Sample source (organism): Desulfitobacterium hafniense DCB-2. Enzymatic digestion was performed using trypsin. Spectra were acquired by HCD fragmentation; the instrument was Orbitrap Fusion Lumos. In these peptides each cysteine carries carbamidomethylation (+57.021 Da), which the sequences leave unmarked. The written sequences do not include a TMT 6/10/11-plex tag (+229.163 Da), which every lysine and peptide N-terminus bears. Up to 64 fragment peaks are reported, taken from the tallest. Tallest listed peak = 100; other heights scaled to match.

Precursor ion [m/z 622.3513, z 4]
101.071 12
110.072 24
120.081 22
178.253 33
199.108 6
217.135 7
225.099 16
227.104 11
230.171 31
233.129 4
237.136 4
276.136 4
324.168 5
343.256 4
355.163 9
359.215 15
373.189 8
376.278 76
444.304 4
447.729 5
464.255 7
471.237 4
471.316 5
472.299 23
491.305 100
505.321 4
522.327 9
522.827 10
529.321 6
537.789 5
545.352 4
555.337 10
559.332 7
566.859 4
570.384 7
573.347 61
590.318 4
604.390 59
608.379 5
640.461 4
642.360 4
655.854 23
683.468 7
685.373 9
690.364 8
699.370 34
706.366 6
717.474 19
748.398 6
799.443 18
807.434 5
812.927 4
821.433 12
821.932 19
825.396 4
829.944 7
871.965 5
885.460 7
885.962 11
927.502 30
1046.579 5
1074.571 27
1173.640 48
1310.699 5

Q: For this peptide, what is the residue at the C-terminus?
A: Lysine, K.

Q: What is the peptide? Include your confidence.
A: EITPEQFVHSPFQLLDK
Reliability: secure

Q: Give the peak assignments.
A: 101.07 = immonium Q, 110.07 = immonium H, 120.08 = immonium F, 199.11 = int. TP, 225.10 = int. HS, 227.10 = int. PE, 230.17 = whole tag, 237.14 = int. VH, 276.14 = int. QF, 324.17 = int. VHS, 355.16 = int. PEQ, 359.22 = b1, 373.19 = int. PFQ, 376.28 = y1, 444.30 = a2, 471.24 = int. FVHS, 472.30 = b2, 491.31 = y2, 545.35 = a3, 555.34 = b3-H2O, 573.35 = b3, 604.39 = y3, 655.85 = b9++, 690.36 = b10-H2O++, 699.37 = b10++, 717.47 = y4, 799.44 = b5, 821.43 = b12++, 821.93 = b12++ isotope, 885.46 = b13++, 885.96 = b13++ isotope, 927.50 = b6, 1046.58 = a7, 1074.57 = b7, 1173.64 = b8, 1310.70 = b9

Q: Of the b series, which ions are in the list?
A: b1, b2, b3, b5, b6, b7, b8, b9, b10, b12 and b13.

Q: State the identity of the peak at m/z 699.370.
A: For m/z 699.370, the assignment is b10++: the first 10 residues (EITPEQFVHS), charge 2+.

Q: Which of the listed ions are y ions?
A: y1, y2, y3 and y4.

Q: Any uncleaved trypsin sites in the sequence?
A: No site was missed.